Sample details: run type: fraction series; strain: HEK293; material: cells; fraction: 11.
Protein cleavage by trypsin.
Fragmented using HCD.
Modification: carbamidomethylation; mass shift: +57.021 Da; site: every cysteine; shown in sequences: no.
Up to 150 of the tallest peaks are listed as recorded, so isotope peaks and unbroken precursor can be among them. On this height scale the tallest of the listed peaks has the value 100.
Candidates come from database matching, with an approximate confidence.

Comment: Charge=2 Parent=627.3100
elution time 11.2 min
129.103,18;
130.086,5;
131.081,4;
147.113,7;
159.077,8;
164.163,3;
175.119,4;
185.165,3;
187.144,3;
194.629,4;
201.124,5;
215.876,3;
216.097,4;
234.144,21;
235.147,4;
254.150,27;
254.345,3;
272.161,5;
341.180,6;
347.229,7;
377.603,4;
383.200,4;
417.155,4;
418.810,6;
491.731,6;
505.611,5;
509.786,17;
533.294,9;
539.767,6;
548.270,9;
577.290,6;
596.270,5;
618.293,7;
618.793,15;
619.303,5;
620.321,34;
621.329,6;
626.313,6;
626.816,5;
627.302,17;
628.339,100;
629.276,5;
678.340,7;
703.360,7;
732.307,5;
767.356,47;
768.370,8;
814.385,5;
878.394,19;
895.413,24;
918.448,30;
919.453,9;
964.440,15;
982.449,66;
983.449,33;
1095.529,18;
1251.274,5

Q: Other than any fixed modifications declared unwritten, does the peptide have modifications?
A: Yes, namely oxidation on M6.

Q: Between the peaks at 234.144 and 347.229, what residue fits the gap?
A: The distance between the peaks is 113.085, which fits the residue mass of leucine or isoleucine (L/I), 113.084.

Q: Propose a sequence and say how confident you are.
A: GTLSQM[Oxidation]SGELSK (confidence 90%)

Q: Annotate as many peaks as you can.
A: y1-H2O (129.103); y1-NH3 (130.086); a2 (131.081); y1 (147.113); b2 (159.077); internal-LS (201.124); internal-SQ (216.097); y2 (234.144); y2 13C (235.147); b3-H2O (254.150); b3 (272.161); b4-H2O (341.180); y3 (347.229); y9²⁺ (491.731); y5 (533.294); y10-NH3²⁺ (539.767); y10²⁺ (548.270); prec-H2O²⁺ (618.293); prec-NH3²⁺ (618.793); y6 (620.321); y6 13C (621.329); prec²⁺ (627.302); y7-CH4SO (703.360); y7 (767.356); y8-NH3 (878.394); y8 (895.413); y9-CH4SO (918.448); y9-CH4SO 13C (919.453); y9-H2O (964.440); y9 (982.449); y9 13C (983.449); y10 (1095.529)